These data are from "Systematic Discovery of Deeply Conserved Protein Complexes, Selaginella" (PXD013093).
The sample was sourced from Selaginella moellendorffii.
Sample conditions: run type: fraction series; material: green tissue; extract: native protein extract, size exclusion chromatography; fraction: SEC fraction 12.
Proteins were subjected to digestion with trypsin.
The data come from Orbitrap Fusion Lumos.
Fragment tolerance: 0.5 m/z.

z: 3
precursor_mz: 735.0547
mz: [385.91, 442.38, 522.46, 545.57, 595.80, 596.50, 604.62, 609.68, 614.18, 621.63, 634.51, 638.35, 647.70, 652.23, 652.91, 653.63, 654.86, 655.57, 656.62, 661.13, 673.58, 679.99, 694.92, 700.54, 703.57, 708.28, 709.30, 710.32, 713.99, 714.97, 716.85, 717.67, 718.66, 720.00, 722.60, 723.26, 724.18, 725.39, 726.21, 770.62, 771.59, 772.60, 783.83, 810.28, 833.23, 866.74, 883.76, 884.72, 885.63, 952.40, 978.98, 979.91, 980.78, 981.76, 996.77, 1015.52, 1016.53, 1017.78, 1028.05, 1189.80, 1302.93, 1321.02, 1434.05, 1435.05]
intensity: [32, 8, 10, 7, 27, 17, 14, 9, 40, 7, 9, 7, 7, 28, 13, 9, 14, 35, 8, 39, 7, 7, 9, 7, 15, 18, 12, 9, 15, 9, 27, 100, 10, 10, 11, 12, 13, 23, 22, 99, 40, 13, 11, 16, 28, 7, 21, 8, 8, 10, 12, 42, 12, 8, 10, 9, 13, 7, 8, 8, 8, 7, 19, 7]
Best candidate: EGLDLVQHEWLLPQIEQR
Chance of being right: 90%
Mods: none; Error: -0.5 ppm; Matched intensity: 47%; Bonds covered: 6 of 17; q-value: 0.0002; From protein: ER membrane protein complex subunit 3 (SELMODRAFT_179181, D8SEY5); Observed mass: 2202.142 Da
Peak annotations: 385.91 y6++ | 442.38 y7++ | 545.57 y4+ | 604.62 b10++ | 647.70 y10-H2O++ | 652.23 b11-H2O++ | 655.57 y5-H2O+ | 661.13 b11++ | 673.58 y5+ | 717.67 b12++ | 770.62 y6+ | 771.59 y6+ iso1 | 866.74 y7-NH3+ | 883.76 y7+ | 884.72 y7+ iso1 | 996.77 y8+ | 1015.52 b17++ | 1189.80 b10-H2O+ | 1302.93 b11-H2O+ | 1321.02 b11+ | 1434.05 b12+ | 1435.05 b12+ iso1